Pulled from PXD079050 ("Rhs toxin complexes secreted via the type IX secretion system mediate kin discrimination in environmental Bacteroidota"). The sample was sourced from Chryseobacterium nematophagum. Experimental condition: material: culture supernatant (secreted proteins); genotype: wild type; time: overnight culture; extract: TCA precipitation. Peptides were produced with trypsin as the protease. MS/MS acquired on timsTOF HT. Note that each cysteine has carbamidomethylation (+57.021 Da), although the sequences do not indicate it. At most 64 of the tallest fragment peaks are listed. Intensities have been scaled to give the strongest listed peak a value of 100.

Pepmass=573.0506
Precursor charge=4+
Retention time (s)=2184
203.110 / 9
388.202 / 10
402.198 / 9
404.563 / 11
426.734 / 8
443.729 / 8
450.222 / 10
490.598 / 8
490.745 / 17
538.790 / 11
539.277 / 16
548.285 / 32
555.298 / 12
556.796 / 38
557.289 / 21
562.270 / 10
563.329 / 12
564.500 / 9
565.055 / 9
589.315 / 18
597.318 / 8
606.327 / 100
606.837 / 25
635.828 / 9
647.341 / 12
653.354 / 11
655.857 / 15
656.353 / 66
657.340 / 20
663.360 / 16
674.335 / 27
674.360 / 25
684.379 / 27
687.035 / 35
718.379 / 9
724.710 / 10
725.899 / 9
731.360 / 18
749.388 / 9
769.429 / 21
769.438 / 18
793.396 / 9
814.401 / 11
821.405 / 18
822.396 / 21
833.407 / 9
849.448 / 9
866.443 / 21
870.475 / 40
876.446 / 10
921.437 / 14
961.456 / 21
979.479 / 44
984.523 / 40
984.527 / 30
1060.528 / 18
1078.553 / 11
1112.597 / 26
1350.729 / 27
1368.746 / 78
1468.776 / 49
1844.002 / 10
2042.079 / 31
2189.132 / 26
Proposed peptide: TESKLDFTGVVQNTITN(+0.98)HKR (leaning, 75%)
Measured neutral mass: 2288.173 Da
Annotated peaks: 402.198 [b7-H2O++], 426.734 [y7-H2O++], 548.285 [y9-NH3++], 555.298 [y4], 556.796 [y9++], 589.315 [b11++], 597.318 [y10-H2O++], 606.327 [y10++], 647.341 [y11-NH3++], 655.857 [y11++], 656.353 [y5], 674.335 [b6], 684.379 [y12++], 687.035 [y18+++], 725.899 [y13-H2O++], 769.429 [y6], 821.405 [b7], 870.475 [y7], 961.456 [b9-H2O], 979.479 [b9], 984.523 [y8], 1060.528 [b10-H2O], 1078.553 [b10], 1112.597 [y9], 1350.729 [y12-NH3], 1468.776 [y13], 1844.002 [y16], 2042.079 [y18-NH3]